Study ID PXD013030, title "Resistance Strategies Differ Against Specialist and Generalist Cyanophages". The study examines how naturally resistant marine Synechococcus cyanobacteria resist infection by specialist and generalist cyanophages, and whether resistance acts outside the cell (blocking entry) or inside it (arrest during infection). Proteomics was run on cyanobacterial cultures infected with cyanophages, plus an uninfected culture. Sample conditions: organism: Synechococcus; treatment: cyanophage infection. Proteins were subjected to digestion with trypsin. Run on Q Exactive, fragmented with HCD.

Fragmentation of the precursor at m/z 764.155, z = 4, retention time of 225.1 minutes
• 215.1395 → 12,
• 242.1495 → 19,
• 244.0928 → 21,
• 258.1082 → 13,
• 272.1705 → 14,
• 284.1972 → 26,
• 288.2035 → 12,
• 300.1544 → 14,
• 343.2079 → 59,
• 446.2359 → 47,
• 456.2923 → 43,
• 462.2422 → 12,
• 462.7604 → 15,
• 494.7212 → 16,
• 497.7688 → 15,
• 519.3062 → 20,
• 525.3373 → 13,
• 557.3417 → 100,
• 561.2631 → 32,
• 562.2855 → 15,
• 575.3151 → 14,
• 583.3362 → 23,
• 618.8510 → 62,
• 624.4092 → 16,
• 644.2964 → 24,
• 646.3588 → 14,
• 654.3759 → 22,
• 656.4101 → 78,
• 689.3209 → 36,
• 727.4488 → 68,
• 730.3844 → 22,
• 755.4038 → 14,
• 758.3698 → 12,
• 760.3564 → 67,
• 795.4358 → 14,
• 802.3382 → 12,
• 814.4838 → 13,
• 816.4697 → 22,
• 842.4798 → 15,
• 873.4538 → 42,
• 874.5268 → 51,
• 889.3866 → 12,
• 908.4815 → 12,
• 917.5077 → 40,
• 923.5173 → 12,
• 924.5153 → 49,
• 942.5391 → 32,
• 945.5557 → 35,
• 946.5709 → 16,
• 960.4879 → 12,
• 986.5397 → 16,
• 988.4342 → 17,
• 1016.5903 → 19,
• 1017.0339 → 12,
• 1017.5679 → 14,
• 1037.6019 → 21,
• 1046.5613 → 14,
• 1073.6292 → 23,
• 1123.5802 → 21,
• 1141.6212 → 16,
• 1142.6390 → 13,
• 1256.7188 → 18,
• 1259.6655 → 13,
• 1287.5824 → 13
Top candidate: LAVLQVNDALQAAAEGTEGEGAAFAVTLPAR
Estimated probability: 0.99
Mods: none
Chemical formula: C133H217N37O45
Calculated mass: 3052.5829 Da
Explained intensity: 40%
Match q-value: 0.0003
Residues whose order the peaks leave open: L1-V3, L4-Q5, N7-A9, Q11-E18, G19-G21, P29-R31
Assignments:
y3 343.2079
y4 456.2923
y5 557.3417
y6 656.4101
y7 727.4488
y8 874.5268
y9 945.5557
y10 1016.5903
y13 1259.6655
b3 284.1972
b5 525.3373
b6 624.4092
b9 924.5153
b10 1037.6019
int(GEG) 244.0928
int(AEG) 258.1082
int(DAL) 300.1544